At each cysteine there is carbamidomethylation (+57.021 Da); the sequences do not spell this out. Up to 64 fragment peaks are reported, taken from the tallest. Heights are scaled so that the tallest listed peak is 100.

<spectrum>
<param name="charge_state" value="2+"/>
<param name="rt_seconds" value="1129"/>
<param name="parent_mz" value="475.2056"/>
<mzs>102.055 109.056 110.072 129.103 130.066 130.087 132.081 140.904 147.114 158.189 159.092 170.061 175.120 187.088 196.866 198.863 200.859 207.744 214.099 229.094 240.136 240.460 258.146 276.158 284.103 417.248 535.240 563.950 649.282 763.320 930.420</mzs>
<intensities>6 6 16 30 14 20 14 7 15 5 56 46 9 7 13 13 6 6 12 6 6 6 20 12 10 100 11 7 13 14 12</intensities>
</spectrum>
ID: WNNGSDEK [very strong, 99%]
Monoisotopic mass: 948.3937 Da; Mass error: +3.1 ppm; Matched intensity: 40%; Bond coverage: 5 of 7; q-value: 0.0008; Protein's organism: Candida albicans; Precursor neutral mass: 948.397 Da
Peak identities:
147.114: y(1)
276.158: y(2)
535.240: y(5)
649.282: y(6)
763.320: y(7)
129.103: y(1)-H2O
130.087: y(1)-NH3
258.146: y(2)-H2O
284.103: b(2)-NH3
102.055: imm(E)
159.092: imm(W)

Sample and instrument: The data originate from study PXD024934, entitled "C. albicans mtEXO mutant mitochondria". In terms of species, the sample is from Candida albicans. Experimental condition: material: isolated mitochondria; extract: FASP trypsin digest. Enzymatic digestion was performed using trypsin. Instrument: LTQ Orbitrap Elite (fragmentation by HCD).